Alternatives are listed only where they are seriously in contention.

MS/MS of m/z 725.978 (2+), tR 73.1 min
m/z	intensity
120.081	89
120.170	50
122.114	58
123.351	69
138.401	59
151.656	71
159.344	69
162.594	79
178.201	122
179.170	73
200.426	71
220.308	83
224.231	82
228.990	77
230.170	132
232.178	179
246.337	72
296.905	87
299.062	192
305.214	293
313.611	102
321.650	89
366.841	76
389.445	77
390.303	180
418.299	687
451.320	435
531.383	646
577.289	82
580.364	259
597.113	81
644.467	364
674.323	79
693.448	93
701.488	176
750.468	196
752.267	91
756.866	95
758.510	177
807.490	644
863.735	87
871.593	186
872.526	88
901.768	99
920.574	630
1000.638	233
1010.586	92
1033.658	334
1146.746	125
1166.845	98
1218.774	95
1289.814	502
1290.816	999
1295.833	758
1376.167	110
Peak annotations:
305.21,intact tag
390.30,a1
418.30,b1
451.32,y1
531.38,b2
580.36,y2
644.47,b3
693.45,y3
701.49,b4
750.47,y4
758.51,b5
807.49,y5
871.59,b6
920.57,y6
1000.64,b7
1033.66,y7
ID: [TMTpro]-LILGGLEK[TMTpro]
Posterior probability: 99%
Could also be: nothing close
Mods: a TMTpro tag on the N-terminus and a TMTpro tag on K8
Explained intensity: 50%
Backbone bonds with an ion: 7 of 7
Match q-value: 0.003
Taxon: Mus musculus

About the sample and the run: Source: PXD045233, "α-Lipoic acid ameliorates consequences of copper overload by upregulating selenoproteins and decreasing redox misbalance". Sampled organism(s): Mus musculus. Digestion enzyme: trypsin. The technique used to fragment the peptides was HCD.